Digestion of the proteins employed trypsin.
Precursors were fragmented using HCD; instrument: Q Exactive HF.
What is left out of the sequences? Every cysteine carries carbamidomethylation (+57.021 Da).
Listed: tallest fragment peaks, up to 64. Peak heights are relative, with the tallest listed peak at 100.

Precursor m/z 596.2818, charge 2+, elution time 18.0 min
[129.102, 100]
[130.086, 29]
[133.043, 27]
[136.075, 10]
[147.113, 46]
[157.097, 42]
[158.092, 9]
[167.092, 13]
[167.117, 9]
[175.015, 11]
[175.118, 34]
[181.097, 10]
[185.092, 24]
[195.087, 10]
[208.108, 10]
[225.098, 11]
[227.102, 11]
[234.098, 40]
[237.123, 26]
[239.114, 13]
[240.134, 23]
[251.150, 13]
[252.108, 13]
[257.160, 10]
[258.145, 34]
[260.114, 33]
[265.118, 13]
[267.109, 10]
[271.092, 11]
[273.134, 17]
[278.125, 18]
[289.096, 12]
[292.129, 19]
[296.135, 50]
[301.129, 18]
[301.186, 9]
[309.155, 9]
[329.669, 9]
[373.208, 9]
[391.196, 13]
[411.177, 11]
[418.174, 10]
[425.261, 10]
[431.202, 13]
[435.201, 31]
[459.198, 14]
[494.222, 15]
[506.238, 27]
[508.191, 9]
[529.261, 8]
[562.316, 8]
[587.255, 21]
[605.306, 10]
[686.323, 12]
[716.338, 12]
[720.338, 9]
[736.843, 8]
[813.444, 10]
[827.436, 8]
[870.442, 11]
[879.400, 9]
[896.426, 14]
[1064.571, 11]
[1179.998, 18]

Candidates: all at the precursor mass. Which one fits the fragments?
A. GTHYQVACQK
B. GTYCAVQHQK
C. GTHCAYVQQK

GTHYQVACQK, labeled A. How many b and y ions match? 9 for A, 3 for B and 4 for C.

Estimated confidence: secure, 99%
Peak labels:
129.102,y1-H2O
296.135,b3
147.113,y1
258.145,y2-NH3
435.201,y3
130.086,y1-NH3
133.043,C(cam) immonium
506.238,y4
587.255,b5
278.125,b3-H2O
459.198,b4
896.426,y7
391.196,YQV internal
431.202,a4
686.323,b6
716.338,y6-NH3
605.306,y5
257.160,y2-H2O
418.174,y3-NH3
136.075,Y immonium
879.400,y7-NH3